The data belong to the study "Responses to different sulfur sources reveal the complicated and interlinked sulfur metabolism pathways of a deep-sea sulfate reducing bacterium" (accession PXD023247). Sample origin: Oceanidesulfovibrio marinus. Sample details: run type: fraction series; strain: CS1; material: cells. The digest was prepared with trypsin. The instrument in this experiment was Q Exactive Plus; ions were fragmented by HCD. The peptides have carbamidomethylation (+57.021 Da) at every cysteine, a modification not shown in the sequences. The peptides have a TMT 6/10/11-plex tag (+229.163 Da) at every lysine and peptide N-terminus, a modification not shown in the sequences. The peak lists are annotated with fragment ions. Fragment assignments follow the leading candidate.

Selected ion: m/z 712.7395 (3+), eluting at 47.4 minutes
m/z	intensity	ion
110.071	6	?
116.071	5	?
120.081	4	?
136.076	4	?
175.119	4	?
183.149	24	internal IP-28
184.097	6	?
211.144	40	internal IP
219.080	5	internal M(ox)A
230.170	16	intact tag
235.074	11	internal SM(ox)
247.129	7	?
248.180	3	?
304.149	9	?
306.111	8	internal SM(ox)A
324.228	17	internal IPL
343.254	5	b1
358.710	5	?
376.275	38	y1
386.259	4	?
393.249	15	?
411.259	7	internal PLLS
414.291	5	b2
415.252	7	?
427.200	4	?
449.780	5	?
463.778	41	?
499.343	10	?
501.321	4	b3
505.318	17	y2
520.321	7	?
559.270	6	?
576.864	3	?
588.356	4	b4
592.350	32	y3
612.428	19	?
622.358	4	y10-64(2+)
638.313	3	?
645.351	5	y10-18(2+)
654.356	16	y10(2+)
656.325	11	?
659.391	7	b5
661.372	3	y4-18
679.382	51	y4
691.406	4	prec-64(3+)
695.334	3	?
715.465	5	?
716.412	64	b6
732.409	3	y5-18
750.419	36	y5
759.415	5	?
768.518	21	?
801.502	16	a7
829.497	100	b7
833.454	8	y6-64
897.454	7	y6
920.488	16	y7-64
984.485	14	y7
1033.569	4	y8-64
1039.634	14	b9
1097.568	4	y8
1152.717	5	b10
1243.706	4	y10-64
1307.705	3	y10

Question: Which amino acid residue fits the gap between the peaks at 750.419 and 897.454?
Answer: Here the gap is 147.035, a match for methionine (M) with oxidation with its residue mass of 147.035.

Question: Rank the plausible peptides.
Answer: IASSAGIPLLSM(ox)ASSEK (prob. 99%)

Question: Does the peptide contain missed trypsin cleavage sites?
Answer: No missed cleavages.

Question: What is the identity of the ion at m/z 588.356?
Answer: m/z 588.356 is labelled b4, which refers to the first 4 residues (IASS), charge 1+.